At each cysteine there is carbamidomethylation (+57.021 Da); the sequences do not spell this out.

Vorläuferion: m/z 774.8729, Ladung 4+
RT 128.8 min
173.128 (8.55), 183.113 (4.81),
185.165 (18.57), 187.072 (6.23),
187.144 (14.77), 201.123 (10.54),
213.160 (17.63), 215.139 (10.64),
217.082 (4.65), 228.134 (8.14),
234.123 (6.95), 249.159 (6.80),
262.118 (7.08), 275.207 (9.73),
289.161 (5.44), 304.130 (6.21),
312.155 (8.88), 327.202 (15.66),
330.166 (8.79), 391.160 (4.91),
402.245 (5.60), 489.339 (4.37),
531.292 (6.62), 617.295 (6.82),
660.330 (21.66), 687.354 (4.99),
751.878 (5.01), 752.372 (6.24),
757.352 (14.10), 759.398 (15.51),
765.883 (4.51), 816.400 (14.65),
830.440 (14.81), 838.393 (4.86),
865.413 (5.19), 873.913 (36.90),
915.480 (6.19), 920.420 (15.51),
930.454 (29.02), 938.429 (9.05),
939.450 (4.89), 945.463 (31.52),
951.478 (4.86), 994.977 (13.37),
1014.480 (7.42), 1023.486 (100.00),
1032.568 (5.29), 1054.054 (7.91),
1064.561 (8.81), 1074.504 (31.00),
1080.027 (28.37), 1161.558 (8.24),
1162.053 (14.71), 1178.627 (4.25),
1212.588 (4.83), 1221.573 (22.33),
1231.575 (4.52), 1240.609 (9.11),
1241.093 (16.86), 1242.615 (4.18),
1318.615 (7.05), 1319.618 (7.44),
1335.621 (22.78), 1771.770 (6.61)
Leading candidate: LSEMGVGTYLGELDEETDRGYYETIKK
Conf.: 99%
Alternative assignments: none found
Modified residues: none
Calculated monoisotopic mass: 3095.4645 Da
Precursor mass error: -0.7 ppm
Explained intensity: 50%
Bonds covered: 14 of 26
Taxon: Aquifex aeolicus
Residues whose order the peaks leave open: L1-S2, M4-V6, G7-T8, T17-E23, T24-I25
Matched peaks: 1023.49 = y17^2, 873.91 = y14^2, 930.45 = y15^2, 1080.03 = y18^2, 920.42 = b9-18, 187.14 = internal TI-28, 1162.05 = y19^2 isotope, 816.40 = y13^2, 757.35 = b8-18, 994.98 = y16^2, 215.14 = internal TI, 201.12 = b2, 275.21 = y2, 938.43 = b9, 312.16 = b3-18, 330.17 = b3, 173.13 = a2, 1161.56 = y19^2, 1014.48 = y17-18^2, 617.30 = b6, 187.07 = internal GE, 751.88 = y12^2, 687.35 = y11^2, 183.11 = b2-18, 217.08 = internal SE, 489.34 = y4

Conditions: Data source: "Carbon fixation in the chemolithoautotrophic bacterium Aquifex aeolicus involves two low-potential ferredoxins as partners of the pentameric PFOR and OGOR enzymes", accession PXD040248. The sample under study is from Aquifex aeolicus. Shotgun proteomic profiling of the chemolithoautotrophic hyperthermophile Aquifex aeolicus grown on hydrogen, thiosulfate and CO2, to check which carbon fixation enzymes (reverse TCA cycle, putative Wood-Ljungdahl-like pathway) are produced. These two runs are duplicate total-protein extracts prepared with the S-Trap method; there is no experimental contrast. Sample conditions: strain: VF5; material: cells; medium: SME mineral medium with H2/CO2 and thiosulfate; time: late exponential phase; extract: soluble fraction. The protein sample was treated with trypsin for digestion. Data were collected with HCD fragmentation on Q Exactive.